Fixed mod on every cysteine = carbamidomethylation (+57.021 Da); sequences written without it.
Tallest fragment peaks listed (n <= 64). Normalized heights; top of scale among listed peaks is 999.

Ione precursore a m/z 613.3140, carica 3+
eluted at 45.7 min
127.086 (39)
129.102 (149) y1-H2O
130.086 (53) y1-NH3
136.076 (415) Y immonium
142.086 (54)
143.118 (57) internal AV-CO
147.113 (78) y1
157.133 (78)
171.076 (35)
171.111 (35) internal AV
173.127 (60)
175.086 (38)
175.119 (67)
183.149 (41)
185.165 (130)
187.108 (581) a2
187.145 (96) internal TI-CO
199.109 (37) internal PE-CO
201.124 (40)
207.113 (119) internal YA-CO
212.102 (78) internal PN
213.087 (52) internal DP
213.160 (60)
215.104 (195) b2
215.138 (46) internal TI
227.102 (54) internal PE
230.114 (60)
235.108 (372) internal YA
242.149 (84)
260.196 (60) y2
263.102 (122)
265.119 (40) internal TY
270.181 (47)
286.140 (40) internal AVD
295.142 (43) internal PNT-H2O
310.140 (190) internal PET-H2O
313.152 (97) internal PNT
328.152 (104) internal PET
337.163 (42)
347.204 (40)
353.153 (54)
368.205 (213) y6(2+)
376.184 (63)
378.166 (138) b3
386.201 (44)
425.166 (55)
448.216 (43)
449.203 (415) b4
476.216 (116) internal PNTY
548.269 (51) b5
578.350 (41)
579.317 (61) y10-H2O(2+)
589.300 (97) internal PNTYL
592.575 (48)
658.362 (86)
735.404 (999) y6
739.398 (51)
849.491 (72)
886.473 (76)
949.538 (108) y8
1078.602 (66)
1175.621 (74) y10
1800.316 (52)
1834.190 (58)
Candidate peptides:
1. DVYAVDPETIPNTYLK, secure, 99%
PTMs: none; Precursor error: +3.1 ppm; Backbone bonds with an ion: 9 of 15; Protein's organism: Anaerostipes caccae; Neutral mass: 1836.920 Da

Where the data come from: The study covers Anaerostipes caccae and Pseudoramibacter alactolyticus. Experimental condition: material: cells; time: mid-exponential phase. Enzymatic digestion was performed using trypsin. The measurements used Q Exactive as the mass spectrometer and HCD for fragmentation.